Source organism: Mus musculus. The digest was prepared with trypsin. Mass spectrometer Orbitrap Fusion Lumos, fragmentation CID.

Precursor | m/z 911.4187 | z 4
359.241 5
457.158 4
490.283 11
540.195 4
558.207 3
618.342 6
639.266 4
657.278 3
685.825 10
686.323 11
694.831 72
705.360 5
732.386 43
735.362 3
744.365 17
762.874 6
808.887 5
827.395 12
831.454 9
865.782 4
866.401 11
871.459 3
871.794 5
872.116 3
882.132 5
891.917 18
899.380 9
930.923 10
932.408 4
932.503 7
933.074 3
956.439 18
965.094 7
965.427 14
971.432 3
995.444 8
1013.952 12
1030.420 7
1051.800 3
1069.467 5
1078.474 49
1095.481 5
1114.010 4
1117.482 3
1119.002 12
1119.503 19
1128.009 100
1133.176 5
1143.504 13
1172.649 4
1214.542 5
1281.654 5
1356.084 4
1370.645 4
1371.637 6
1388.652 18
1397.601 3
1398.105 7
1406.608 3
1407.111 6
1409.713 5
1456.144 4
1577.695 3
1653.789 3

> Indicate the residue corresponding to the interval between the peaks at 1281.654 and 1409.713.
For a gap of 128.059, the match is glutamine (Q), with residue mass 128.059.

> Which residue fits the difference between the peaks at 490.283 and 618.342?
Delta = 128.059; match: glutamine (Q) (residue mass 128.059).

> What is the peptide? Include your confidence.
AFLQAILEHEEQDEEEDEVPDDETVNQMIAR, 99%

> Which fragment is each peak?
y3 359.241
internal PDDE 457.158
y4 490.283
internal PDDET 558.207
y5 618.342
internal PDDETV 657.278
y12-H2O 2+ 685.825
y12-NH3 2+ 686.323
y12 2+ 694.831
b12 2+ 705.360
y6 732.386
y13-H2O 2+ 735.362
y13 2+ 744.365
b13 2+ 762.874
y14 2+ 808.887
b14 2+ 827.395
y7 831.454
y15 2+ 866.401
b15 2+ 891.917
y16 2+ 930.923
y8 932.503
b16 2+ 956.439
y17 2+ 995.444
b17 2+ 1013.952
b18-H2O 2+ 1069.467
b18 2+ 1078.474
y19 2+ 1117.482
b19-H2O 2+ 1119.002
b19-NH3 2+ 1119.503
b19 2+ 1128.009
b11 1281.654
b23 2+ 1356.084
y12-H2O 1370.645
y12-NH3 1371.637
y12 1388.652
b24-H2O 2+ 1397.601
b24-NH3 2+ 1398.105
b24 2+ 1406.608
b24 2+ 13C 1407.111
b12 1409.713
b25 2+ 1456.144
b14 1653.789

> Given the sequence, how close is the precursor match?
Theoretical m/z 911.4152; mass error +3.9 ppm.

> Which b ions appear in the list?
b11, b12, b13, b14, b15, b16, b17, b18, b19, b23, b24 and b25.